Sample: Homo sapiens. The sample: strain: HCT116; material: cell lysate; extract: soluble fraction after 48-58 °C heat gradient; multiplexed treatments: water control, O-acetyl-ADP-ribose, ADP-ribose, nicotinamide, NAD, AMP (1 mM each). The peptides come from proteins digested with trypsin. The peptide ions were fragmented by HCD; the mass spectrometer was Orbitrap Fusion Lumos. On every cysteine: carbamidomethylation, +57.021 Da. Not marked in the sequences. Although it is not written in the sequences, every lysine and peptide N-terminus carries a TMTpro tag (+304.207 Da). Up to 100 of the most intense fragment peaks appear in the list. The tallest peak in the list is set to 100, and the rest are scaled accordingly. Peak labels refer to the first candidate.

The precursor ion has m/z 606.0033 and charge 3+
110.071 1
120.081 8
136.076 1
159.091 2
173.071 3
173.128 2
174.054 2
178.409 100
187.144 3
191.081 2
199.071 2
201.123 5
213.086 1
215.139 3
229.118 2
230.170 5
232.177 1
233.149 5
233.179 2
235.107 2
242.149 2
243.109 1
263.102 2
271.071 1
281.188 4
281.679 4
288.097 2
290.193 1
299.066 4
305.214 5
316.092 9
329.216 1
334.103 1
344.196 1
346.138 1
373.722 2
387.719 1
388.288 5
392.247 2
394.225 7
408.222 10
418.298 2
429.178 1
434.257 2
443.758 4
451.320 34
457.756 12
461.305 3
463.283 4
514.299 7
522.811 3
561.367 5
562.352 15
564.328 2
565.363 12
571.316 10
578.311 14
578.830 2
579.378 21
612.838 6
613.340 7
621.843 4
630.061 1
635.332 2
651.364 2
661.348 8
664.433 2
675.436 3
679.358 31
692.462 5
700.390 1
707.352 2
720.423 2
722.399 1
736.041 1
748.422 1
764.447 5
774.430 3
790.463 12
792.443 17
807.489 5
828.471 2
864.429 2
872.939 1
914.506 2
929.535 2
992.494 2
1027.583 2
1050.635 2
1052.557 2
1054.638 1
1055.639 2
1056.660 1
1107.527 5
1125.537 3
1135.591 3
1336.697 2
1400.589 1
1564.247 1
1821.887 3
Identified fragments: 233.149 y2 +TL; 661.348 y7; 434.257 b1 +E; 571.316 b2 +H; 408.222 b4 2+ +PF; 914.506 b5 +V; 457.756 b5 2+; 1027.583 b6 +L; 514.299 b6 2+; 621.843 b8 2+ +QS; 215.139 y2-H2O; 612.838 b8-H2O 2+; 110.071 immonium H; 120.081 immonium F; 305.214 whole tag; 613.340 b8-H2O 2+ iso1
Ranking:
  EHPFVLQSVGGQTL 99%
Mods: only the fixed ones
Precursor error: +1.6 ppm
Backbone bonds with an ion: 8 of 13
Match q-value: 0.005
Source protein: General transcription factor IIF subunit 2 (GTF2F2, P13984)
Position in protein: 80-93
Species: Homo sapiens
Precursor neutral mass: 1814.988 Da
Residues whose order the peaks leave open: P3-F4, V9-Q12, T13-L14